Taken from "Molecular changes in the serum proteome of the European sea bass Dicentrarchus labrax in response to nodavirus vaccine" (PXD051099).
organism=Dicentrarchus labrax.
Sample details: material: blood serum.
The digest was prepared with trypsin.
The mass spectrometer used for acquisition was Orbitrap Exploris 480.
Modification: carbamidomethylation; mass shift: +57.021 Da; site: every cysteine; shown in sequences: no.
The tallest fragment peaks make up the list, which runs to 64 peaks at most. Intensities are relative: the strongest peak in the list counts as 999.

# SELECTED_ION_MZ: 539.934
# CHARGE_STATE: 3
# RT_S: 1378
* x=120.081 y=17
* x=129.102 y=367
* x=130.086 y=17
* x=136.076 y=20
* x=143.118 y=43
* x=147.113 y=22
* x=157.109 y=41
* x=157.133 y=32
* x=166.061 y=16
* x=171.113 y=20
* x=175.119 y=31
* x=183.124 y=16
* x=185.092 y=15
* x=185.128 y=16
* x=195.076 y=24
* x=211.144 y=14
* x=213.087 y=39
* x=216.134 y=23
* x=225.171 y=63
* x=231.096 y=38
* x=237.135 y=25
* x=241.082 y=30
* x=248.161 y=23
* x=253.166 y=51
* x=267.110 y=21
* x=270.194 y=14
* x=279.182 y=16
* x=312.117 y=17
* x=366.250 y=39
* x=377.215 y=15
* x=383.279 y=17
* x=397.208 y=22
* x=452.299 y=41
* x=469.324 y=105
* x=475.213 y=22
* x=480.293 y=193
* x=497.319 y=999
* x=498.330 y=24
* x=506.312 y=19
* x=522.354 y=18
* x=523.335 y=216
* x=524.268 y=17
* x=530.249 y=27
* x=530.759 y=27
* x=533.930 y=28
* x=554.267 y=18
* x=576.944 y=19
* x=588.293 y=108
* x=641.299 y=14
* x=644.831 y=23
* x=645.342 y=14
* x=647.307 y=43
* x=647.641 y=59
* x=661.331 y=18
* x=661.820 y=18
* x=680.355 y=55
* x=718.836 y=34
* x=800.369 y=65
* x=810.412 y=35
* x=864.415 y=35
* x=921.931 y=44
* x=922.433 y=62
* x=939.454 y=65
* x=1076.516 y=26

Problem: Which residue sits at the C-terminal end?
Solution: Lysine, K.

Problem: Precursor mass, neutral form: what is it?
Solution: Neutral mass = 3 × (m/z − 1.00728) = 1616.780 Da.

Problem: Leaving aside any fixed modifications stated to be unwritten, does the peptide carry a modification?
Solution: None to report.

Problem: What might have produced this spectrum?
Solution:
1) EEAIVHENYRETK: 99%

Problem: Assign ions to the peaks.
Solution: y1-H2O (129.102); y1-NH3 (130.086); immonium Y (136.076); y1 (147.113); a2 (231.096); b2-H2O (241.082); y2 (248.161); b3-H2O (312.117); b5-H2O (524.268); y8-NH3++ (530.249); precursor-H2O+++ (533.930); y9++ (588.293); y10++ (644.831); b6-H2O (661.331); y11++ (680.355); y6 (810.412); b8 (922.433); y7 (939.454); y8 (1076.516)

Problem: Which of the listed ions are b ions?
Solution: b8.

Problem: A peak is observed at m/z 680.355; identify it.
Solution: Assignment for m/z 680.355: y11++, i.e. the last 11 residues (AIVHENYRETK), charge 2+.

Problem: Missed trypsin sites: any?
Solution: 1, namely after R10.